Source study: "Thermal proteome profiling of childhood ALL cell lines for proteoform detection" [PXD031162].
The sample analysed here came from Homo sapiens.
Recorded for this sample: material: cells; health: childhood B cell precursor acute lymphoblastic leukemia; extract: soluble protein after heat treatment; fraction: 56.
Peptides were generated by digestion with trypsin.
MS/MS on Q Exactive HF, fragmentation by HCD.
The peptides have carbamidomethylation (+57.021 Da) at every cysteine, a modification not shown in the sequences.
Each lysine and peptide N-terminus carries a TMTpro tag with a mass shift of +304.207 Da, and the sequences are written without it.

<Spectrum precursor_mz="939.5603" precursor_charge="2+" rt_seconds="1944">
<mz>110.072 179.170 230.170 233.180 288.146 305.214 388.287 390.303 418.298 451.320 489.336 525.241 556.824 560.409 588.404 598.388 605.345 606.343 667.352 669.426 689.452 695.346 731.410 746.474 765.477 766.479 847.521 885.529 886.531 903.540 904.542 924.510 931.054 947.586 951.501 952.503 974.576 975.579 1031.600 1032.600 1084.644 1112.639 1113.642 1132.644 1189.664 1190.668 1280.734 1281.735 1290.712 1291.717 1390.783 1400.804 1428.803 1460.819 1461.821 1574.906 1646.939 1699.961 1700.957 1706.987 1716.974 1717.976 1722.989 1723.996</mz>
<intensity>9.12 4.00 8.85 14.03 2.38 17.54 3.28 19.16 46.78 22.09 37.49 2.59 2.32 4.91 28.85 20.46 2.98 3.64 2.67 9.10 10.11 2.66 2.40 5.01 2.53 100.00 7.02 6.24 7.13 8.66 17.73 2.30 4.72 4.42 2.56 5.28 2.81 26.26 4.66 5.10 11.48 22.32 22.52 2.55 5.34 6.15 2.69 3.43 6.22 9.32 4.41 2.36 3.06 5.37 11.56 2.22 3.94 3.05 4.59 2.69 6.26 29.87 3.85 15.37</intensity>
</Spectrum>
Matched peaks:
451.32  y1 +K
598.39  y2 +F
669.43  y3 +A
766.48  y4 +P
903.54  y5 +H
974.58  y6 +A
1031.60  y7 +G
1132.64  y8 +T
1189.66  y9 +G
1290.71  y10 +T
1460.82  y12 +AV
418.30  b1 +I
489.34  b2 +A
588.40  b3 +V
689.45  b4 +T
746.47  b5 +G
847.52  b6 +T
904.54  b7 +G
975.58  b8 +A
1112.64  b9 +H
556.82  b9++
605.35  b10++ +P
1280.73  b11 +A
886.53  b7-H2O
390.30  a1
560.41  a3
947.59  a8
1084.64  a9
931.05  precursor-NH3++
110.07  H immonium
305.21  whole tag
1032.60  y7 13C
1113.64  b9 13C
1190.67  y9 13C
1281.74  b11 13C
1291.72  y10 13C
Candidate sequences:
1. IAVTGTGAHPAFK [99%]
PTMs: only the fixed ones
Chemical formula: C74[13C]14H142N18[15N]4O22
Theoretical neutral mass: 1877.1020 Da
Precursor error: +2.1 ppm
Share of listed intensity explained: 77%
Cleavages seen: 12 of 12
Protein: Glutathione peroxidase 7 (GPX7, Q96SL4)
Location: 118-130
Taxon: Homo sapiens
Observed mass: 1877.106 Da